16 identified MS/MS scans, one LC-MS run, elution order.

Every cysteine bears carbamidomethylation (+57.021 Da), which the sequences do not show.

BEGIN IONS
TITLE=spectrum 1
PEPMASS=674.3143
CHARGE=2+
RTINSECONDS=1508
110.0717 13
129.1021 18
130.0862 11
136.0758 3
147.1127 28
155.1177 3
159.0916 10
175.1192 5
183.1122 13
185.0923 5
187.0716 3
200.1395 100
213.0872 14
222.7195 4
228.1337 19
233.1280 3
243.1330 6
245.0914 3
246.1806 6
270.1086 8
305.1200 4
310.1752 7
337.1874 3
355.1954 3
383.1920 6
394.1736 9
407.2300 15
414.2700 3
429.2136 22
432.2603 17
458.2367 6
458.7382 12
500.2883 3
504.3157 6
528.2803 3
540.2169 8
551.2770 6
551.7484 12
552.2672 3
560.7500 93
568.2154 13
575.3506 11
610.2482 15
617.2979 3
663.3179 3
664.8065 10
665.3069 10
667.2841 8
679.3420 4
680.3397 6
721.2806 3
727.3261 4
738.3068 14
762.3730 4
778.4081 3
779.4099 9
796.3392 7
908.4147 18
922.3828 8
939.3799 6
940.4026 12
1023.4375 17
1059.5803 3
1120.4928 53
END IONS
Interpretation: NLPDGLQTDCSK
Reliability: 0.99
Peaks accounted for: 200.1395: a2, 560.7500: y10^2+, 1120.4928: y10, 147.1127: y1, 228.1337: b2, 908.4147: y8, 129.1021: y1-18, 1023.4375: y9, 610.2482: y5, 738.3068: y6, 213.0872: int PD, 551.7484: y10-18^2+, 130.0862: y1-17, 665.3069: prec-18^2+, 394.1736: y3, 270.1086: int PDG, 383.1920: int LPDG, 185.0923: int PD-28, 721.2806: y6-17, 617.2979: y11^2+

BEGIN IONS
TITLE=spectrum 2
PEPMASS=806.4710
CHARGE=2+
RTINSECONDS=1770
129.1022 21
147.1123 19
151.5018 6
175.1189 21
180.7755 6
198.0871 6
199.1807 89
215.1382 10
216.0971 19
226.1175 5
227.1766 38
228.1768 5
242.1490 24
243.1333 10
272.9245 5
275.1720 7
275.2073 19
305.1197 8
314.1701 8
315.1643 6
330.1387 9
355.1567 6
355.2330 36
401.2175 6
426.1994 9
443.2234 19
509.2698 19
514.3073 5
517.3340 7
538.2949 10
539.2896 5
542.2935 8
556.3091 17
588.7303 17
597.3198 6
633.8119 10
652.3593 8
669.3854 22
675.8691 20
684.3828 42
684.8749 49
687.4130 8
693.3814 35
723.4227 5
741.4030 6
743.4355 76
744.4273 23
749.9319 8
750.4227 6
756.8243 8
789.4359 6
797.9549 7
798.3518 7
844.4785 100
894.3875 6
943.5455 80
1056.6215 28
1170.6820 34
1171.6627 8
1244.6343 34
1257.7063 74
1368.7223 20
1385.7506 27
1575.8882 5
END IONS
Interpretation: IIQSNLVTPEEIKK
Reliability: 0.99
Peaks accounted for: 844.4785: y7, 199.1807: a2, 943.5455: y8, 743.4355: y6, 1257.7063: y11, 684.8749: y12-17^2+, 684.3828: y12-18^2+, 227.1766: b2, 355.2330: b3, 693.3814: y12^2+, 1170.6820: y10, 1056.6215: y9, 1385.7506: y12, 242.1490: int IQ, 669.3854: b6, 129.1022: y1-18, 1368.7223: y12-17, 275.2073: y2, 147.1123: y1, 216.0971: int QS, 443.2234: int IQSN, 556.3091: b5, 243.1333: int EI, 215.1382: int EI-28, 538.2949: b5-18, 330.1387: int QSN, 749.9319: y13^2+, 652.3593: b6-17, 797.9549: prec-17^2+, 517.3340: y4, 741.4030: y13-17^2+, 315.1643: int SNL, 597.3198: int PEEIK, 198.0871: int QS-18, 539.2896: b5-17

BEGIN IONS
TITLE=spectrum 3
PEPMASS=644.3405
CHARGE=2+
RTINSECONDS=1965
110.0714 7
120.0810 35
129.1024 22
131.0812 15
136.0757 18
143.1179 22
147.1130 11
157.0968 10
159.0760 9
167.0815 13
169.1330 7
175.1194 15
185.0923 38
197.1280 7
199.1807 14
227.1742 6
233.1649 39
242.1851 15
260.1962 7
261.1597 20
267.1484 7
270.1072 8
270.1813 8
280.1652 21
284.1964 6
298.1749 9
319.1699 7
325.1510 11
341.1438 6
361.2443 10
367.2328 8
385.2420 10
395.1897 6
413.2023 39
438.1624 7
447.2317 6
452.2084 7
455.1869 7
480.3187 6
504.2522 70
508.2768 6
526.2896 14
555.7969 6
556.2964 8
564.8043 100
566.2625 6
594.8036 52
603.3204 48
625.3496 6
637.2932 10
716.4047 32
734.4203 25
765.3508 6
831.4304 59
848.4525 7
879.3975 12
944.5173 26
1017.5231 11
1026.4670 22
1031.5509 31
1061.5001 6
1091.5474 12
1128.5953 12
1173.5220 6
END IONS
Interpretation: VPGDANPVYSIR
Reliability: 0.90
Peaks accounted for: 831.4304: y7-17, 594.8036: y11^2+, 716.4047: y6-18, 734.4203: y6, 136.0757: imm. Y, 175.1194: y1, 1091.5474: y10, 270.1072: int PGD, 848.4525: y7, 169.1330: a2, 455.1869: int PGDAN, 197.1280: b2, 341.1438: int PGDA

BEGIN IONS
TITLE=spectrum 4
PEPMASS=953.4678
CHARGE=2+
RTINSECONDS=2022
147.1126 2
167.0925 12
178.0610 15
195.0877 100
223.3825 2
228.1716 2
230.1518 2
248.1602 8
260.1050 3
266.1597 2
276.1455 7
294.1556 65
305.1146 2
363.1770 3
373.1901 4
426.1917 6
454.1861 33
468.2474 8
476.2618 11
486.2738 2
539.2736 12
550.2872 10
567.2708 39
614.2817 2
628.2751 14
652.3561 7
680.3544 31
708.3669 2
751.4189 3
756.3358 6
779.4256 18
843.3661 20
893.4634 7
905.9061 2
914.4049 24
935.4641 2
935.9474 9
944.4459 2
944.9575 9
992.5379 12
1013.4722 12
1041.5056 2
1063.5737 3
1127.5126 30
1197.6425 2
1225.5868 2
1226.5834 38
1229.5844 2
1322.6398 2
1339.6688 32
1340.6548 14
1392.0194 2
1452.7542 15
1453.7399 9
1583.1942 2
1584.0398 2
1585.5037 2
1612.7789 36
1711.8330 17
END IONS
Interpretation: GHVCIIVNVASQCGYTK
Reliability: 0.99
Peaks accounted for: 195.0877: b2, 294.1556: b3, 567.2708: b5, 1226.5834: y11, 1612.7789: y14, 454.1861: b4, 1339.6688: y12, 680.3544: b6, 1127.5126: y10, 914.4049: y8, 843.3661: y7, 779.4256: b7, 1452.7542: y13, 628.2751: y5, 539.2736: a5, 1013.4722: y9, 992.5379: b9, 167.0925: a2, 944.9575: prec-17^2+, 248.1602: y2, 468.2474: y4, 893.4634: b8, 276.1455: b3-18, 652.3561: a6, 756.3358: y6, 426.1917: a4, 373.1901: int VCI, 1063.5737: b10, 260.1050: int VC, 486.2738: int VCII, 147.1126: y1, 266.1597: a3, 1322.6398: y12-17, 230.1518: y2-18

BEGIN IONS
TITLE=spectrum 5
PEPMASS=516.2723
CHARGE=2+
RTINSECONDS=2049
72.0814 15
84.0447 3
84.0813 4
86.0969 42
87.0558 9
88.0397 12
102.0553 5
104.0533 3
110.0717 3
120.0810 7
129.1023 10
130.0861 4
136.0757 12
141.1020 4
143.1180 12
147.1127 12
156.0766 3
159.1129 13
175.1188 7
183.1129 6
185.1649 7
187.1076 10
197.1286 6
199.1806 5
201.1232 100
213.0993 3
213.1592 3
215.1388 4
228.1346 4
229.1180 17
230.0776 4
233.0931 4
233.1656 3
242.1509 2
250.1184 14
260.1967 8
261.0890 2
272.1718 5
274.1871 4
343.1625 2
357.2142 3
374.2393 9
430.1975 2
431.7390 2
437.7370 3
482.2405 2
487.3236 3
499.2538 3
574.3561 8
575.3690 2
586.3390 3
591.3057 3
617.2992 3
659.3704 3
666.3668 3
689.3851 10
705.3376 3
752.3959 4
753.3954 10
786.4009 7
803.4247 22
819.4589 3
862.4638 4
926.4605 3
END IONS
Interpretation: DLNDSINLK
Reliability: 0.99
Peaks accounted for: 201.1232: a2, 86.0969: imm. L/I, 803.4247: y7, 229.1180: b2, 147.1127: y1, 88.0397: a1, 129.1023: y1-18, 689.3851: y6, 374.2393: y3, 87.0558: imm. N, 260.1967: y2, 574.3561: y5, 786.4009: y7-17, 228.1346: int LN, 130.0861: y1-17, 230.0776: int ND, 84.0813: imm. K-17, 487.3236: y4, 357.2142: y3-17, 343.1625: b3

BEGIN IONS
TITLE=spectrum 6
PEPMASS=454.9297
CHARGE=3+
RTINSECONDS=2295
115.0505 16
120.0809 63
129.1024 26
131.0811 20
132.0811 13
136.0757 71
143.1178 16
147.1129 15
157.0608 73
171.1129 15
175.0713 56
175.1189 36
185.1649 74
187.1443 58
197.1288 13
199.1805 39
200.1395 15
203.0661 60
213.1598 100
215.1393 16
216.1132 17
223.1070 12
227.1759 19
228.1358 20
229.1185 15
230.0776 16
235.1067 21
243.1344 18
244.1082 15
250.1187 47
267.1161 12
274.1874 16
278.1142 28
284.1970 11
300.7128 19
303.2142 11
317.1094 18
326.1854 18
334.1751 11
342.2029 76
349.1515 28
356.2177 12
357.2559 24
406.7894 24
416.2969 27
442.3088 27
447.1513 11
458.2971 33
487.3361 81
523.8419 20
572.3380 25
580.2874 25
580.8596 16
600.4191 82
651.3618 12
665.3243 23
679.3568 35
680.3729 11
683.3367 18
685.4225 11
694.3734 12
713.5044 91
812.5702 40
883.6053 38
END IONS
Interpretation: SDNYAVIIALKR
Reliability: 0.99
Peaks accounted for: 213.1598: int VI, 713.5044: y6, 600.4191: y5, 487.3361: y4, 185.1649: int VI-28, 136.0757: imm. Y, 203.0661: b2, 175.0713: a2, 250.1187: int NY-28, 812.5702: y7, 199.1805: int II-28, 883.6053: y8, 175.1189: y1, 349.1515: int NYA, 278.1142: int NY, 442.3088: y8^2+, 416.2969: y3, 406.7894: y7^2+, 357.2559: y6^2+, 235.1067: int YA, 523.8419: y9^2+, 227.1759: int II, 300.7128: y5^2+, 317.1094: b3, 143.1178: int AV-28, 580.8596: y10^2+, 230.0776: int DN, 171.1129: int AV, 200.1395: y3-17^2+, 334.1751: int YAV, 303.2142: y2, 284.1970: int AVI

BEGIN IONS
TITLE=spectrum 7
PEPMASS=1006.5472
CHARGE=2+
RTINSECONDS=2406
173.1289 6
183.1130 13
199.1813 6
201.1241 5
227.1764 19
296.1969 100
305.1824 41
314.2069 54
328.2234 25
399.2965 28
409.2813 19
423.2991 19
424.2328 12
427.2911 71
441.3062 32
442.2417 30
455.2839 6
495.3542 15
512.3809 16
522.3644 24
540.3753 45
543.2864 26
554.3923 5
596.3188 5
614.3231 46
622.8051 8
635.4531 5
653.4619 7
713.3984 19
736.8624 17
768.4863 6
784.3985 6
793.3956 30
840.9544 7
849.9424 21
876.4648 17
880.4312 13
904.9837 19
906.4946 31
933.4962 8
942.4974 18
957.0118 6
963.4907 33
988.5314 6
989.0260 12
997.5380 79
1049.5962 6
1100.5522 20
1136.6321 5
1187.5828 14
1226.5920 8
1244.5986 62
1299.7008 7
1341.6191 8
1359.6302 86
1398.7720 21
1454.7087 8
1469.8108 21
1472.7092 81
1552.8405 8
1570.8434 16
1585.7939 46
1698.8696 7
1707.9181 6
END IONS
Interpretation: VTLLLLDGSHSYVATHTGK
Reliability: 0.99
Peaks accounted for: 296.1969: b3-18, 1359.6302: y13, 1472.7092: y14, 997.5380: prec-18^2+, 427.2911: b4, 1244.5986: y12, 314.2069: b3, 1585.7939: y15, 614.3231: y6, 540.3753: b5, 305.1824: y3, 963.4907: y9, 441.3062: int TLLL, 906.4946: y17^2+, 442.2417: y4, 793.3956: y15^2+, 399.2965: a4, 543.2864: y5, 328.2234: int TLL, 522.3644: b5-18, 1398.7720: b13, 849.9424: y16^2+, 1469.8108: b14, 1100.5522: y10, 227.1764: int LL, 409.2813: b4-18, 713.3984: y7, 904.9837: b17^2+, 876.4648: y8, 736.8624: y14^2+, 1570.8434: b15, 512.3809: a5, 1187.5828: y11, 183.1130: b2-18, 424.2328: y4-18, 933.4962: b18^2+, 1552.8405: b15-18, 1341.6191: y13-18, 1454.7087: y14-18, 1226.5920: y12-18, 622.8051: y12^2+, 653.4619: b6, 840.9544: y16-18^2+, 1299.7008: b12, 1698.8696: y16, 957.0118: y18^2+, 784.3985: y15-18^2+, 199.1813: int LL-28, 455.2839: int LLLD, 768.4863: b7, 1049.5962: b10, 173.1289: a2, 1707.9181: b16, 596.3188: y6-18, 1136.6321: b11, 201.1241: b2, 635.4531: b6-18

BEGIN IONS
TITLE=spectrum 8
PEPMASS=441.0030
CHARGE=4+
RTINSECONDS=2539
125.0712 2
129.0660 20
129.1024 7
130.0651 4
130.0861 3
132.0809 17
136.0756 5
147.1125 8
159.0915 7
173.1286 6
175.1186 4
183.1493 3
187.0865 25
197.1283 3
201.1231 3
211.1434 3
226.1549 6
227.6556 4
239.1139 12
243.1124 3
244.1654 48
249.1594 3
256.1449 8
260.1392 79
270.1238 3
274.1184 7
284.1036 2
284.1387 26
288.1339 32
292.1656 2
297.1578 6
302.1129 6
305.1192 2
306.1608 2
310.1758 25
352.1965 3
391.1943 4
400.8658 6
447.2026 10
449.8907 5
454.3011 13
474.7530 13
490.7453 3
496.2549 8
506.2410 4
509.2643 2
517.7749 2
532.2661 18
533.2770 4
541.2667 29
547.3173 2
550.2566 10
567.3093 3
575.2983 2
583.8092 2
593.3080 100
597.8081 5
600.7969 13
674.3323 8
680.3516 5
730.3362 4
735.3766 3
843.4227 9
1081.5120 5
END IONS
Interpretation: THLTIREDDILPLPK
Reliability: 0.99
Peaks accounted for: 244.1654: y2, 541.2667: b9^2+, 532.2661: b9-18^2+, 454.3011: y4, 239.1139: b2, 147.1125: y1, 129.1024: y1-18, 226.1549: y2-18, 597.8081: b10^2+, 227.6556: y4^2+, 352.1965: b3, 130.0861: y1-17

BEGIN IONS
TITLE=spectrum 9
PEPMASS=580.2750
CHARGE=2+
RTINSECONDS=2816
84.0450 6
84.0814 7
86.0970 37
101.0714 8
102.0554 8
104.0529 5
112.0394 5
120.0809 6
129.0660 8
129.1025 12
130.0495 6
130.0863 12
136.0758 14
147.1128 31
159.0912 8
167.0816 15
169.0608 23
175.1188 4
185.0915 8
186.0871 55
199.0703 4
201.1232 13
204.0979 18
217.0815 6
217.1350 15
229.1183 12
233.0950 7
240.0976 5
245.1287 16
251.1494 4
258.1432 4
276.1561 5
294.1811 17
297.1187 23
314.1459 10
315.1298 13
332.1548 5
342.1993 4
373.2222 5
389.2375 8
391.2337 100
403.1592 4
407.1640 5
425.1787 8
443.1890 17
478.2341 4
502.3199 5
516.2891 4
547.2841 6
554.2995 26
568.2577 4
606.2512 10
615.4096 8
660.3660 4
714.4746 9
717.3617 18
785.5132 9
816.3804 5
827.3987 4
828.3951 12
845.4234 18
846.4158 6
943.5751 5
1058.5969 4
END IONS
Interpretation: (ac)-SGQQYYPFK
Reliability: 0.99
Peaks accounted for: 391.2337: y3, 186.0871: int GQ, 147.1128: y1, 554.2995: y4, 297.1187: b3-18, 169.0608: b2-18, 717.3617: y5, 845.4234: y6, 443.1890: b4, 294.1811: y2, 245.1287: int PF, 217.1350: int PF-28, 136.0758: imm. Y, 315.1298: b3, 129.1025: y1-18, 828.3951: y6-17, 130.0863: y1-17, 606.2512: b5, 314.1459: int GQQ, 102.0554: a1, 425.1787: b4-18, 101.0714: imm. Q, 84.0814: imm. K-17, 84.0450: imm. Q-17, 120.0809: imm. F, 130.0495: b1, 373.2222: y3-18

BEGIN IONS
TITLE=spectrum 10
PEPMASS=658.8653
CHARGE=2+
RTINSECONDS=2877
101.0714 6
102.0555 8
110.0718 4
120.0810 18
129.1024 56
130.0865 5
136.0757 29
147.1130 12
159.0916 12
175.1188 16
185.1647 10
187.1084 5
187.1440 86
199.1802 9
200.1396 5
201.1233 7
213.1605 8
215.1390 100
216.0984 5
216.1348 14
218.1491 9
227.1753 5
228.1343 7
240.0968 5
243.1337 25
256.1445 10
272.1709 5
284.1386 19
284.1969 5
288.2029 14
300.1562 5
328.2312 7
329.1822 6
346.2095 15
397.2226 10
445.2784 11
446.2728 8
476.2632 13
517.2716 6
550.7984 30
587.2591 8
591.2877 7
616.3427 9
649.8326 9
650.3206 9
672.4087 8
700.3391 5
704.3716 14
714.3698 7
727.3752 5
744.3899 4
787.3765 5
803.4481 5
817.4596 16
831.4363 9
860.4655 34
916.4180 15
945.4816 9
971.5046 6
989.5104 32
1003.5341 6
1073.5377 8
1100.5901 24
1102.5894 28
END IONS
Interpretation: TLIEGMNLVQAK
Reliability: 0.99
Peaks accounted for: 215.1390: b2, 187.1440: a2, 129.1024: y1-18, 860.4655: y8, 989.5104: y9, 1102.5894: y10, 346.2095: y3, 147.1130: y1, 445.2784: y4, 218.1491: y2, 102.0555: imm. E, 672.4087: y6, 201.1233: y2-17, 329.1822: y3-17, 101.0714: imm. Q, 803.4481: y7, 200.1396: y2-18, 300.1562: int IEG, 130.0865: y1-17

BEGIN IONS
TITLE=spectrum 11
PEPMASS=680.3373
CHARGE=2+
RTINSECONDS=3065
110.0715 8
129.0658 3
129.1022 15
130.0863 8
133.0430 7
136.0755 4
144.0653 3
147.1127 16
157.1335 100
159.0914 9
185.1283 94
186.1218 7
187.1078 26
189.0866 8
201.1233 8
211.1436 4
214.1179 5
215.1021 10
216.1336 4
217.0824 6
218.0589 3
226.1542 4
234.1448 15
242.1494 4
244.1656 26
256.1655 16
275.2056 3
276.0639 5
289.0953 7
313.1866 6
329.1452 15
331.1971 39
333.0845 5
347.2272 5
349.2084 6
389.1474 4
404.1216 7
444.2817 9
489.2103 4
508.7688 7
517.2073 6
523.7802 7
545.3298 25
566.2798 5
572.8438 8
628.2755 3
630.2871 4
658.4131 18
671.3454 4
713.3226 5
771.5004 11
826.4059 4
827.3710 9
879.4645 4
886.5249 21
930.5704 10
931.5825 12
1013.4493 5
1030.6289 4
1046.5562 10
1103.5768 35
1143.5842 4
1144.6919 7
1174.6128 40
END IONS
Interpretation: DLDHFQAWLSK
Reliability: 0.90
Peaks accounted for: 147.1127: y1, 129.1022: y1-18, 234.1448: y2, 827.3710: b7, 159.0914: imm. W, 130.0863: y1-17, 201.1233: a2, 110.0715: imm. H, 508.7688: y8^2+, 1013.4493: b8, 347.2272: y3, 566.2798: y9^2+, 879.4645: y7, 671.3454: prec-18^2+, 216.1336: y2-18, 628.2755: b5
Probable co-eluting peptide: ALAGCDLLTISPK, charge 2, m/z 679.87; its peaks: 185.1283: b2, 244.1656: y2, 256.1655: b3, 313.1866: b4, 331.1971: y3, 444.2817: y4, 545.3298: y5, 658.4131: y6, 771.5004: y7, 886.5249: y8, 1046.5562: y9, 1103.5768: y10, 1174.6128: y11

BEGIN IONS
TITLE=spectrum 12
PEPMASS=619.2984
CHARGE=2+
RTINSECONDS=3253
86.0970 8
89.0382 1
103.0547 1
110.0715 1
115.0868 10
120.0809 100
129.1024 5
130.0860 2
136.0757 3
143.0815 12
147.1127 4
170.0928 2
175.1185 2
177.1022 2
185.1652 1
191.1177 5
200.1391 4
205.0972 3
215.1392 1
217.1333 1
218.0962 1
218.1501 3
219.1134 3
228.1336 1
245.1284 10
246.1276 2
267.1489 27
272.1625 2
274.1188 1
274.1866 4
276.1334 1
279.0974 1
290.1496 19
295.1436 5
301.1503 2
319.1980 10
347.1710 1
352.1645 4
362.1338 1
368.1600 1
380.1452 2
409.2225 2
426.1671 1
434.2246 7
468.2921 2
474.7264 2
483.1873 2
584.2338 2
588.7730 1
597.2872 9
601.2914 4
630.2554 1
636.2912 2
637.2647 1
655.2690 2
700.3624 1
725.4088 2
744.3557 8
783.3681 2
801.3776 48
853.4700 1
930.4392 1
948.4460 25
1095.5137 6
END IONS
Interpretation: AAFFGFYDTAK
Reliability: 0.99
Peaks accounted for: 120.0809: imm. F, 801.3776: y7, 267.1489: int FF-28, 948.4460: y8, 290.1496: b3, 143.0815: b2, 319.1980: y3, 115.0868: a2, 597.2872: y5, 744.3557: y6, 434.2246: y4, 1095.5137: y9, 295.1436: int FF, 129.1024: y1-18, 191.1177: int AF-28, 147.1127: y1, 352.1645: int FFG, 200.1391: y2-18, 218.1501: y2, 136.0757: imm. Y, 205.0972: int FG, 219.1134: int AF, 474.7264: y8^2+, 380.1452: int YDT, 783.3681: y7-18, 177.1022: int FG-28, 483.1873: int GFYD, 130.0860: y1-17, 368.1600: int GFY, 930.4392: y8-18, 279.0974: int YD, 426.1671: int FYD, 362.1338: int YDT-18

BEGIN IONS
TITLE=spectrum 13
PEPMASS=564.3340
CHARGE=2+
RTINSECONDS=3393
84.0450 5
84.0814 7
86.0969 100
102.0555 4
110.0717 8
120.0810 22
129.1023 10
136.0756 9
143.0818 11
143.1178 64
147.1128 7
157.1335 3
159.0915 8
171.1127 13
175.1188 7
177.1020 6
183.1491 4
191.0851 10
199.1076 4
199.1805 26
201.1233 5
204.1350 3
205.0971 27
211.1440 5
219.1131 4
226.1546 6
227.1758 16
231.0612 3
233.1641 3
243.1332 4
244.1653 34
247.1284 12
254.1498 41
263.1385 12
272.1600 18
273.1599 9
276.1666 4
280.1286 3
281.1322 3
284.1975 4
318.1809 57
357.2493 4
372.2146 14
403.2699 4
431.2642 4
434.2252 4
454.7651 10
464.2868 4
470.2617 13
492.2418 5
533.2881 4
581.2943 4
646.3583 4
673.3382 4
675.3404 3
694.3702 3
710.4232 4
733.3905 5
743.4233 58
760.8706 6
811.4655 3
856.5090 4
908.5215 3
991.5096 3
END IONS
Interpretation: ASIIPLVAGMR
Reliability: 0.99
Peaks accounted for: 86.0969: imm. L/I, 743.4233: y7, 254.1498: b3-18, 244.1653: a3, 272.1600: b3, 372.2146: y7^2+, 175.1188: y1, 533.2881: y5, 856.5090: y8, 284.1975: int LVA, 464.2868: b5-18

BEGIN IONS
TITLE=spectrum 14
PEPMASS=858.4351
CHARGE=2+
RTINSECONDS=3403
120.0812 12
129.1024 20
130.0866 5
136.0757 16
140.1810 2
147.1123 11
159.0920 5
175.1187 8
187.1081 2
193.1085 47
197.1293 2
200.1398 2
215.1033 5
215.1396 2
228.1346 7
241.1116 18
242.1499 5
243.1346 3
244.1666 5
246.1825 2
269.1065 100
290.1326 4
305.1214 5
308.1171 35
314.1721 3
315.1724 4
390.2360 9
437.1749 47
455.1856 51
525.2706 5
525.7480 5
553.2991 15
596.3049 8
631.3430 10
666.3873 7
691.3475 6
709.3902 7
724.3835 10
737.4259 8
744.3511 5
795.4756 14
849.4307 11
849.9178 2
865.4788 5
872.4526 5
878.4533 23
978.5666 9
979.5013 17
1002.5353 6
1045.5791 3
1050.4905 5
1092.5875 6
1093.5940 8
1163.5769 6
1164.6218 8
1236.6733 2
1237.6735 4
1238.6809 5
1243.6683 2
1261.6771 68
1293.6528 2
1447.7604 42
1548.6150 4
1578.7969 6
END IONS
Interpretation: HMWPADLQAIYGSVK
Reliability: 0.99
Peaks accounted for: 269.1065: b2, 1261.6771: y12, 455.1856: b3, 437.1749: b3-18, 1447.7604: y13, 129.1024: y1-18, 241.1116: a2, 136.0757: imm. Y, 553.2991: y5, 849.4307: prec-18^2+, 147.1123: y1, 631.3430: y12^2+, 724.3835: y13^2+, 390.2360: y4, 978.5666: y9, 1164.6218: y11, 596.3049: int PADLQA, 737.4259: y7, 1093.5940: y10, 666.3873: y6, 1578.7969: y14, 1163.5769: b10, 159.0920: imm. W, 865.4788: y8, 1050.4905: b9, 130.0866: y1-17, 525.7480: b9^2+, 525.2706: int PADLQ, 242.1499: int LQ, 849.9178: prec-17^2+, 1243.6683: y12-18, 187.1081: int SV, 246.1825: y2

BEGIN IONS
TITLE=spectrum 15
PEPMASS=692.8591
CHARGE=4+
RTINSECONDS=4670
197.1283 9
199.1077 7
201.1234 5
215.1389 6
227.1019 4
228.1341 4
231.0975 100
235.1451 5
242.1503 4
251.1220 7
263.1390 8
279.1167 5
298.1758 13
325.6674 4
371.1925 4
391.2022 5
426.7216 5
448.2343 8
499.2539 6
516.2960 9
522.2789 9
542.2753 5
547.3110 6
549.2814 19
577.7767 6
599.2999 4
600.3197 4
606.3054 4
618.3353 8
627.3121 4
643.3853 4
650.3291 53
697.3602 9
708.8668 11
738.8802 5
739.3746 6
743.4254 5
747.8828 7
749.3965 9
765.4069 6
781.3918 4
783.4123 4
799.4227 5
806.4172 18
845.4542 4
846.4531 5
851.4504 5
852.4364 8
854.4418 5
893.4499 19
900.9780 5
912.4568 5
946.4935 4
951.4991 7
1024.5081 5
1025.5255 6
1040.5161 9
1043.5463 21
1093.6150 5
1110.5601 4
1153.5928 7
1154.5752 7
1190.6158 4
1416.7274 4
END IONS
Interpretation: GHAAPALYAVWAEAGLFPTSDLQNLR
Reliability: 0.90
Peaks accounted for: 1043.5463: y9, 522.2789: y9^2+, 618.3353: b7, 852.4364: b9, 951.4991: b10, 391.2022: b8^2+, 854.4418: b17-18^2+, 426.7216: b9^2+, 1190.6158: y10, 946.4935: y8, 845.4542: y7, 600.3197: b7-18, 781.3918: b8, 643.3853: y5

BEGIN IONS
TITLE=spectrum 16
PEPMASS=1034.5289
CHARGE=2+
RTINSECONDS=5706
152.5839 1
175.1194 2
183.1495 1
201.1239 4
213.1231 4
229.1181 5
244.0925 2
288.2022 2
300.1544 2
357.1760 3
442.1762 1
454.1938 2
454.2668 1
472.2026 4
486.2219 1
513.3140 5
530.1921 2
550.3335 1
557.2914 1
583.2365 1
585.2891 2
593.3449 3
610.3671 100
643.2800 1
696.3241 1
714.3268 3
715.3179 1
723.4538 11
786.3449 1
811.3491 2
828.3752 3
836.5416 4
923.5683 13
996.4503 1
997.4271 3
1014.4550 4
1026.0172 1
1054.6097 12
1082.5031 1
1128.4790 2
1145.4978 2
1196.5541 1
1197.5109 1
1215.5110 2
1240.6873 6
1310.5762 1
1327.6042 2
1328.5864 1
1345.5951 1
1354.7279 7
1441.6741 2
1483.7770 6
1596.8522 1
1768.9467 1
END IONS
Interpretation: DLAGDLENWMSLLPPQLR
Reliability: 0.99
Peaks accounted for: 610.3671: y5, 923.5683: y8, 1054.6097: y9, 723.4538: y6, 1354.7279: y11, 1483.7770: y12, 1240.6873: y10, 229.1181: b2, 513.3140: y4, 1014.4550: b9, 472.2026: b5, 201.1239: a2, 836.5416: y7, 593.3449: y5-17, 714.3268: b7, 828.3752: b8, 997.4271: b9-17, 357.1760: b4, 175.1194: y1, 585.2891: b6, 300.1544: b3, 1215.5110: b11-17, 454.1938: b5-18, 811.3491: b8-17, 288.2022: y2, 1128.4790: b10-17, 1327.6042: b12-18, 1145.4978: b10, 244.0925: int EN, 1441.6741: b13-17, 696.3241: b7-18, 1328.5864: b12-17, 557.2914: a6, 996.4503: b9-18, 1596.8522: y13, 1026.0172: prec-17^2+, 1345.5951: b12

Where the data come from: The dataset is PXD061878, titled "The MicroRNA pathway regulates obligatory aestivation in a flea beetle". The sample material stems from Psylliodes chrysocephalus. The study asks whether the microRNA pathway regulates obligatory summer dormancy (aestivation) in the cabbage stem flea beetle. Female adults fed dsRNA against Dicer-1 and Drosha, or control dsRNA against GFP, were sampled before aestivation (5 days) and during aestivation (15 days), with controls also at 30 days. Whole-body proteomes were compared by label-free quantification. Experimental condition: material: whole body, adult females (pool of 4). Proteins were digested with trypsin. The mass spectrometer used was Q Exactive, with HCD as the fragmentation method.